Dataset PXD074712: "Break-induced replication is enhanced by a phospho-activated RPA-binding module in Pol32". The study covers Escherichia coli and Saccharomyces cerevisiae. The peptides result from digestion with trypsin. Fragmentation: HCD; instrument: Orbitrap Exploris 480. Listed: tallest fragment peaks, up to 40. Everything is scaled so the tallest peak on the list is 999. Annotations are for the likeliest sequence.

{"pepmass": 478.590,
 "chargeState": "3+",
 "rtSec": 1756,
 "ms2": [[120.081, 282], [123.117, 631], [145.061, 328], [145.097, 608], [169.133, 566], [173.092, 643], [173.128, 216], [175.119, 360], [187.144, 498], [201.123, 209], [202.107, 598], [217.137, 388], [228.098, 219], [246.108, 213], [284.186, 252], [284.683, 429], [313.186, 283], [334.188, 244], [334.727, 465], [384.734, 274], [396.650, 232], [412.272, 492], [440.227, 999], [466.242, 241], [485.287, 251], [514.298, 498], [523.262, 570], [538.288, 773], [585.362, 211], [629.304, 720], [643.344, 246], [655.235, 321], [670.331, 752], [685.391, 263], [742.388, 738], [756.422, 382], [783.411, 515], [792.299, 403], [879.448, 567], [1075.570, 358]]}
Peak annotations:
| m/z | ion |
|---|---|
| 175.119 | y1+ +R |
| 466.242 | y3+ +YQ |
| 629.304 | y4+ +Y |
| 742.388 | y5+ +L |
| 879.448 | y6+ +H |
| 440.227 | y6++ |
| 1075.570 | y8+ +PV |
| 538.288 | y8++ |
| 145.061 | b2+ +SG |
| 246.108 | b3+ +T |
| 228.098 | b3-H2O+ |
| 334.188 | int(PVH) |
Proposed peptide: SGTIPVHLYYQR, 99%
Modified residues: none
Formula: C66H100N18O18
Monoisotopic mass: 1432.7463 Da
Intensity explained: 33%
Bonds covered: 8 of 11
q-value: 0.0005
Source protein: DNA polymerase III subunit alpha (dnaE, Q8X8X5)
Protein positions: 1110-1121
Precursor neutral mass: 1432.748 Da
Residues whose order the peaks leave open: S1-G2, P5-V6, Y10-Q11